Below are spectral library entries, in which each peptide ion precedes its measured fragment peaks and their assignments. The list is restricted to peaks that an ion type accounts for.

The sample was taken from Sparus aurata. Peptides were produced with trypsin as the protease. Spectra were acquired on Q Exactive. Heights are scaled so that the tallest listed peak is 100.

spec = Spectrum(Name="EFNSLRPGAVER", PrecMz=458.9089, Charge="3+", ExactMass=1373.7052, mz=[102.055, 112.087, 120.081, 175.119, 226.118, 249.122, 392.724, 449.267, 492.783, 531.285, 541.292, 549.803, 628.339], intensity=[14, 13, 100, 55, 18, 31, 22, 26, 55, 22, 44, 50, 60], annotation=["a1", "imm(R-NH3)", "imm(F)", "y1", "int PGA", "a2", "y7++", "y8++", "y9++", "y5", "y10-NH3++", "y10++", "y6"])
ID confidence: very high

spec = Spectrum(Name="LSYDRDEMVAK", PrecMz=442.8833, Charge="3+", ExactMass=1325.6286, mz=[104.053, 129.102, 130.086, 136.076, 147.113, 173.128, 183.112, 200.139, 201.123, 218.149, 317.217, 424.717, 563.762, 607.276], intensity=[25, 100, 62, 61, 74, 27, 7, 14, 30, 56, 10, 6, 31, 37], annotation=["imm(M)", "y1-H2O", "y1-NH3", "imm(Y)", "y1", "a2", "b2-H2O", "y2-H2O", "b2", "y2", "y3", "y7++", "y9++", "y10++"])
ID confidence: very high

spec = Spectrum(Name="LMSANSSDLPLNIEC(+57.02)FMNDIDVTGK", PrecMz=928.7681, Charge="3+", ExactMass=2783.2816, mz=[204.134, 217.136, 245.132, 305.182, 325.186, 404.251, 519.276, 567.315, 747.386, 861.425, 919.418, 992.467, 1139.537, 1299.562, 1428.614], intensity=[45, 42, 32, 100, 78, 33, 39, 21, 41, 47, 28, 54, 53, 45, 47], annotation=["y2", "a2", "b2", "y3", "int PLN", "y4", "y5", "int PLNIE", "y7", "y8", "b9", "y9", "y10", "y11", "y12"])
ID confidence: very high